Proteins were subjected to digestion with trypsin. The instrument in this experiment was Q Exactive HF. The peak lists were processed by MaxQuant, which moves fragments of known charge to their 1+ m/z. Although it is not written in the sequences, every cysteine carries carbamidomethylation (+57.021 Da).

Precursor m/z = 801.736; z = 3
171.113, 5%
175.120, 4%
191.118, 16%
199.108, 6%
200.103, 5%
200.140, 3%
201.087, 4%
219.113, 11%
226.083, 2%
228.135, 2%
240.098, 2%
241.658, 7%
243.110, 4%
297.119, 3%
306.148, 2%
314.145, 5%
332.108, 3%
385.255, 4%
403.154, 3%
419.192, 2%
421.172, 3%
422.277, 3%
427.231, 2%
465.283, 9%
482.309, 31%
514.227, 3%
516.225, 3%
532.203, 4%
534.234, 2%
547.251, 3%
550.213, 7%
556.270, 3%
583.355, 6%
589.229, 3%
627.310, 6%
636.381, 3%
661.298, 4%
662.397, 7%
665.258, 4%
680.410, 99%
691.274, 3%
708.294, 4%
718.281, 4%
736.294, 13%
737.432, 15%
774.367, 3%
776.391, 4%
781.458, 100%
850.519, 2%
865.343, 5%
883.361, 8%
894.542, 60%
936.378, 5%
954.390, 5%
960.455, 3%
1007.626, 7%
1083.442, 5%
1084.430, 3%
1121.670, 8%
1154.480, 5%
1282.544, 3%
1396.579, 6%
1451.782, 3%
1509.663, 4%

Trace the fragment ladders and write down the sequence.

The precursor at m/z 801.736, charge 3+, has a neutral mass of 2402.186 Da.

Beginning at water plus a proton (19.018), read the y ions from the C-terminus:
y1 175.120: +156.102 = R
y3 385.255: +210.135 = maybe L/I + P; order not shown
y4 482.309: +97.054 = P
y5 583.355: +101.046 = T
y6 680.410: +97.055 = P
y7 781.458: +101.048 = T
y8 894.542: +113.084 = L/I
y9 1007.626: +113.084 = L/I
y10 1121.670: +114.044 = N
Subtracting the last y ion from MH+: 1281.52 = unidentified residues

b ions in order from the N-terminus, measured from a proton (1.007):
b2 219.113: +218.106 = maybe A + F; order not shown
b3 306.148: +87.035 = S
b4 421.172: +115.024 = D
b5 550.213: +129.041 = E
b6 736.294: +186.081 = W
b7 883.361: +147.067 = F
b9 1083.442: +200.081 = maybe A + E; order not shown
b10 1154.480: +71.038 = A
b11 1282.544: +128.064 = Q
b12 1396.579: +114.035 = N
b13 1509.663: +113.084 = L/I

Sequence with mass gaps: (218.106 Da)SDEWF(200.081 Da)AQNLLTPTP(210.135 Da)R. Each L may be isoleucine.

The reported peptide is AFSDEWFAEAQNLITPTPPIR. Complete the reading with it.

218.106 Da is AF, whose residues add up to 218.106.
200.081 Da is AE, whose residues add up to 200.080.
210.135 Da is PI, whose residues add up to 210.137.
The whole peptide comes to 2402.191 Da, against 2402.186 measured.

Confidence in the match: 0.99
What each peak is: {"175.120": "y1", "385.255": "y3", "482.309": "y4", "241.658": "y4++", "583.355": "y5", "680.410": "y6", "781.458": "y7", "894.542": "y8", "1007.626": "y9", "1121.670": "y10", "219.113": "b2", "306.148": "b3", "421.172": "b4", "550.213": "b5", "736.294": "b6", "883.361": "b7", "1083.442": "b9", "1154.480": "b10", "1282.544": "b11", "1396.579": "b12", "1509.663": "b13", "465.283": "y4-NH3", "662.397": "y6-H2O", "532.203": "b5-H2O", "718.281": "b6-H2O", "191.118": "a2", "708.294": "a6", "171.113": "internal-TP-CO", "199.108": "internal-TP", "200.103": "internal-AQ", "200.140": "internal-NL-CO", "201.087": "internal-AE", "228.135": "internal-NL", "243.110": "internal-QN", "314.145": "internal-AQN", "332.108": "internal-SDE", "419.192": "internal-FAEA", "427.231": "internal-AQNL", "534.234": "internal-EWFA"}